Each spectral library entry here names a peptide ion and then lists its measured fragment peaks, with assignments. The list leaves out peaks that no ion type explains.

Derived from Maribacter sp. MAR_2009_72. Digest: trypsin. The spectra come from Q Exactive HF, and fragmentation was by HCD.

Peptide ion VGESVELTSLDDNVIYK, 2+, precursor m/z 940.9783
130.086	12	y1-NH3
136.076	18	imm. Y
147.113	24	y1
157.097	19	b2
187.071	18	int GE
187.108	15	int SV
201.124	9	int SL
229.119	9	int VE
243.135	9	int EL
256.093	15	int GES-H2O
274.104	21	int GES
286.140	23	b3
298.141	12	int ESV-H2O
310.176	40	y2
316.152	17	int ESV
329.146	9	int DNV
342.203	9	int VEL
355.161	40	b4-H2O
373.172	25	b4
423.262	29	y3
454.231	20	b5-H2O
601.280	11	b6
636.374	20	y5
751.396	20	y6
866.426	35	y7
979.512	30	y8
997.510	9	b10-H2O
1066.541	71	y9
1167.588	100	y10
1280.671	51	y11
1391.702	14	y12-H2O
1409.719	62	y12
1595.815	9	y14
Conf.: 99%

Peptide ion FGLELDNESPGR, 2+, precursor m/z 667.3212
120.081	95	imm. F
175.119	40	y1
205.097	40	b2
300.155	18	int GLE
318.182	26	b3
329.193	38	y3
416.226	43	y4
419.227	12	a4
447.223	19	b4
545.268	16	y5
659.309	48	y6
774.336	79	y7
887.422	100	y8
998.464	12	y9-H2O
1016.467	55	y9
1186.564	18	y11
Conf.: 99%